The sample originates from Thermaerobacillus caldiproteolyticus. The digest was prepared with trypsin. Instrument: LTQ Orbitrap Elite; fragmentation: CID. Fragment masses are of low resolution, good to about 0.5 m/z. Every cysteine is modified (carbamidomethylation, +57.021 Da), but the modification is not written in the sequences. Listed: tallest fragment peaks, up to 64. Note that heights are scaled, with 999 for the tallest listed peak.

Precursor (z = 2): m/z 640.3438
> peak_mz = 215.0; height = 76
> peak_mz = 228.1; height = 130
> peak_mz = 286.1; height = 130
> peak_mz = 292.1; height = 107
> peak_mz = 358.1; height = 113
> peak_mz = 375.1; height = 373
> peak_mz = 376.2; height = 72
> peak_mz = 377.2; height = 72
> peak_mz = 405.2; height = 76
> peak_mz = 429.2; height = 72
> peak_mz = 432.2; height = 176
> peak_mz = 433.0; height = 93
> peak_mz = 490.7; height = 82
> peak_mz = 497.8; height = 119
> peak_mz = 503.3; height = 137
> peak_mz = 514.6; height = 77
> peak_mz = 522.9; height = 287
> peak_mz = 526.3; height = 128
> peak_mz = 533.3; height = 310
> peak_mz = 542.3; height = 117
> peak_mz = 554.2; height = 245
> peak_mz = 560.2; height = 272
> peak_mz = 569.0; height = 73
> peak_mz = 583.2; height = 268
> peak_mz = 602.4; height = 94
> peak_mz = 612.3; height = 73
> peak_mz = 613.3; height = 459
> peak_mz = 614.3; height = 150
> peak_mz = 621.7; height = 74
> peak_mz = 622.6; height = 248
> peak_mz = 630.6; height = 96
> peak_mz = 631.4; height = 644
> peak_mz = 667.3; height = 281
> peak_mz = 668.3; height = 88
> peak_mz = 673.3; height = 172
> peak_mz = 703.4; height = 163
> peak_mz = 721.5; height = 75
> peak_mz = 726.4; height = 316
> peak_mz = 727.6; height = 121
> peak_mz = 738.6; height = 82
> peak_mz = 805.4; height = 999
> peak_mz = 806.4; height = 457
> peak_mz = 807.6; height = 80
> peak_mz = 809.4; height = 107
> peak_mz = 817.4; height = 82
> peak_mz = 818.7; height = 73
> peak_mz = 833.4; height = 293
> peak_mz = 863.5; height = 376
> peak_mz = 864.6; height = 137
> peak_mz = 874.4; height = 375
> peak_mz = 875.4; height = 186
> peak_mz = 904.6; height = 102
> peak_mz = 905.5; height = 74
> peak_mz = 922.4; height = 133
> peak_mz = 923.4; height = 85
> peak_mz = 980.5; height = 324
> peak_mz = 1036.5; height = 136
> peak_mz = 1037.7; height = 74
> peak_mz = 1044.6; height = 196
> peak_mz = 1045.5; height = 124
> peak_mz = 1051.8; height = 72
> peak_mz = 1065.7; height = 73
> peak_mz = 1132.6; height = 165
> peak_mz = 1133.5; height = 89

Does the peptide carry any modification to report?
None.

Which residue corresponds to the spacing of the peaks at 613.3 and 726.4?
A gap of 113.1 fits leucine or isoleucine (L/I), residue mass 113.1.

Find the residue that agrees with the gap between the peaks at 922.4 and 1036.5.
The residue matching the gap of 114.1 is asparagine (N), residue mass 114.0.

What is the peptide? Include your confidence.
DVAMHIAALNPK (almost certain, 99%)

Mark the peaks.
y3 (358.1), y5 (542.3), y6 (613.3), y7 (726.4), y8 (863.5), y8^2 (432.2), y9^2 (497.8), y10 (1065.7), y10^2 (533.3), b2 (215.0), b3 (286.1), b5 (554.2), b6 (667.3), b8 (809.4), b8^2 (405.2), b9 (922.4), b10 (1036.5), parent-H2O^2 (631.4), y6 iso1 (614.3), b6 iso1 (668.3), y8 iso1 (864.6), b9 iso1 (923.4), b10 iso1 (1037.7)

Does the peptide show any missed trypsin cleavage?
Missed sites: 0.

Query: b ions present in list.
b2, b3, b5, b6, b8, b9 and b10.